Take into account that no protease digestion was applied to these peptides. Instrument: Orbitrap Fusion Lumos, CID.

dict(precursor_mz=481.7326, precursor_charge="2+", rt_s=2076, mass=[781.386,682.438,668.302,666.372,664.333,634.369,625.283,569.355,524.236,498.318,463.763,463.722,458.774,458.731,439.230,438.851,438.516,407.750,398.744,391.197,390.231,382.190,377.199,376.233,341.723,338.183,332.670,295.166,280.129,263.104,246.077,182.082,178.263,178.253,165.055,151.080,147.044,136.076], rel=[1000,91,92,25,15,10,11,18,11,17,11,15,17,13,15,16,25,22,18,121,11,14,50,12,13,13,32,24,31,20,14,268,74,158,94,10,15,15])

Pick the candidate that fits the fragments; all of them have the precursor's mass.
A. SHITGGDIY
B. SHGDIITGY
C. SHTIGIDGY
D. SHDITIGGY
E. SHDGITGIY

Which one? A, SHITGGDIY.

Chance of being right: 99%
What each peak is: immonium Y 136.076; y1 182.082; y2 295.166; b3 338.183; b8-H2O 2+ 382.190; b8 2+ 391.197; b4 439.230; y5 524.236; y6 625.283; b7 668.302; b8 781.386